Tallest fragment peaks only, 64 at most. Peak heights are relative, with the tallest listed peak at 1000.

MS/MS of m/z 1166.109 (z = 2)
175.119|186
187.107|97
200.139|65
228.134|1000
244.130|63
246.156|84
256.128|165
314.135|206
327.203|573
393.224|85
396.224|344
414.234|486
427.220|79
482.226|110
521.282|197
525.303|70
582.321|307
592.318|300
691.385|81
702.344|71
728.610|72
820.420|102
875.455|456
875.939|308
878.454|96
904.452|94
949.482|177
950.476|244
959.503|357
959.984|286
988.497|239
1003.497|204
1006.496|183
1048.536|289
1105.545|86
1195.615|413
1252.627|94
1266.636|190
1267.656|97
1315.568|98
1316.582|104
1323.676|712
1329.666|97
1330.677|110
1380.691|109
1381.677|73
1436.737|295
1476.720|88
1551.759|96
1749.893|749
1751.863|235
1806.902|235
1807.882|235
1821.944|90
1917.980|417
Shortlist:
  (cam)-LGVSPAPTDLGAFVEEVAQFAR (fair)
Measured neutral mass: 2330.203 Da
Labelled peaks:
ion	m/z
y_1+	175.119
y_2+	246.156
y_3+	393.224
y_4+	521.282
y_5+	592.318
y_6+	691.385
y_7+	820.420
y_8+	949.482
y_9+	1048.536
y_10+	1195.615
y_11+	1266.636
y_12+	1323.676
y_13+	1436.737
y_14+	1551.759
y_16+	1749.893
y_16++	875.455
y_18+	1917.980
y_18++	959.503
b_2+	228.134
b_3+	327.203
b_4+	414.234
b_6+	582.321
y_18-H2O++	950.476
b_4-H2O+	396.224
a_2+	200.139
internal VS	187.107
internal GVS	244.130
internal SPA	256.128
internal PTD	314.135
internal PTDL	427.220
internal PAPTD	482.226

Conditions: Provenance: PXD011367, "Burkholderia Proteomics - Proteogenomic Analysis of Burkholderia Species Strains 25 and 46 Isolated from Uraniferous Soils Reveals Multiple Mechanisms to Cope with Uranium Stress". Organism of origin: Burkholderia sp. H5.7(2011). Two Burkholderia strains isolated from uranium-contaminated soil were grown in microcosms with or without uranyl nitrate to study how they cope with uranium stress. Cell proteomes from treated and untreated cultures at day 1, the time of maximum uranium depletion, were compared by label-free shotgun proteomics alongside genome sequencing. The sample: strain: SRS-46; genome: SAMN08567954; material: cells; treatment: untreated (no uranium); dose: 0 µM uranium; time: 1 day; medium: 4 M medium with 0.04% yeast extract. The protease here was trypsin. Spectrometer: Q Exactive.